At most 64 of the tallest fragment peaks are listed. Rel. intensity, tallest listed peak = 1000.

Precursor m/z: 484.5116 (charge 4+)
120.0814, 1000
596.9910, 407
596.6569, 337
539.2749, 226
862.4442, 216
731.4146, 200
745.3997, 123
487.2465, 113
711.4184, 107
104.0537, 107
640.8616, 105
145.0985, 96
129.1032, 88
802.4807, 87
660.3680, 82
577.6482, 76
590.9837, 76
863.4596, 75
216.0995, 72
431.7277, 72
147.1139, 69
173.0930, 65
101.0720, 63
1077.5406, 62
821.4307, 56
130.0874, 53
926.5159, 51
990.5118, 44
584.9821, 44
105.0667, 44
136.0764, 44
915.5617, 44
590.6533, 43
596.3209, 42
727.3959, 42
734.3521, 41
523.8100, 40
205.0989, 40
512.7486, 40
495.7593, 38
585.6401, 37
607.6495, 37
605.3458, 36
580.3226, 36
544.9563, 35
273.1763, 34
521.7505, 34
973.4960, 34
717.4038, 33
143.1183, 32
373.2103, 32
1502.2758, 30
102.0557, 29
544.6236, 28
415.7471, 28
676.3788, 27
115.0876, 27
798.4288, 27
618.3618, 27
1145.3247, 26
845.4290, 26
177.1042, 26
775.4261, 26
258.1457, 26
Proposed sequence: FGVRPSTISQMADRLEK (confidence 0.99)
Mods: none
Formula: C83H139N25O26S
Theoretical neutral mass: 1934.0044 Da
Precursor error: +6.7 ppm
Cleavages seen: 11 of 16
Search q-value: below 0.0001
Source protein: Helix_turn_helix multiple antibiotic resistance protein (DEACI_0875, A0A8S0VVY5)
Ions assigned: {"120.0814": "imm F", "596.9910": "y16^3 isotope", "596.6569": "y16^3", "539.2749": "y9^2", "862.4442": "y7", "731.4146": "y6", "745.3997": "b7", "487.2465": "y8-NH3^2", "104.0537": "imm M", "129.1032": "y1-H2O", "660.3680": "y5", "577.6482": "y15^3", "216.0995": "internal SQ", "431.7277": "y7^2", "147.1139": "y1", "101.0720": "imm Q", "1077.5406": "y9", "821.4307": "b15-H2O^2", "130.0874": "y1-NH3", "990.5118": "y8", "727.3959": "b7-H2O", "205.0989": "b2", "495.7593": "y8^2", "544.9563": "y14^3 isotope", "273.1763": "y4^2", "973.4960": "y8-NH3", "717.4038": "a7", "373.2103": "b7^2", "102.0557": "imm E", "544.6236": "y14^3", "845.4290": "y7-NH3", "177.1042": "a2", "258.1457": "y2-H2O"}

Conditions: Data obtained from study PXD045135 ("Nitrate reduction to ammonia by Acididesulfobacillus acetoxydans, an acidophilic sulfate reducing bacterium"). Sample: Acididesulfobacillus acetoxydans. Peptides were generated by digestion with trypsin. Fragmentation was carried out by HCD, with Orbitrap Exploris 480 as the instrument.